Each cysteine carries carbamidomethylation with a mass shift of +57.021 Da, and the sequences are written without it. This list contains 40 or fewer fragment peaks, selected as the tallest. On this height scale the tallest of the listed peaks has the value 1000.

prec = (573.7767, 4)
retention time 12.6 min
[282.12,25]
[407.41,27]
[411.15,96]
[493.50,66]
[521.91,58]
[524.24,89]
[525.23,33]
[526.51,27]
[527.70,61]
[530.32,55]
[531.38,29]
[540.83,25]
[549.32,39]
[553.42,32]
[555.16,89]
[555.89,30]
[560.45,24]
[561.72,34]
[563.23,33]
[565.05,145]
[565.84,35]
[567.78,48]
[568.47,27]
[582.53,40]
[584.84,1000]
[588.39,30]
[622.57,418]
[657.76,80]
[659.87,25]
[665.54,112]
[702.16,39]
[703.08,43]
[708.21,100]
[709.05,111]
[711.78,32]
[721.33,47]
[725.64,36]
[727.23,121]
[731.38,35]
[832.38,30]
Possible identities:
1) IGNTEDGGPHKEDEPSVGQVAR (prob. 90%)
Molecular formula: C94H150N30O37 | Error: -0.1 ppm | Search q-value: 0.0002 | From protein: (E3-independent) E2 ubiquitin-conjugating enzyme (UBE2O, A0A9L0R435) | Residues: 696-717 | Taxon: Equus caballus | Order taken from the database: I1-G2, N3-D6, G7-V17, G18-R22
Labelled peaks:
584.84  y11-H2O 2+
727.23  y21 3+ or b8-NH3
708.21  y20 3+
555.16  y16 3+
530.32  y5

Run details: This sample is of Equus caballus origin. Enzyme: trypsin. Data acquired on Orbitrap Fusion. Fragment m/z values are accurate only to about 0.5.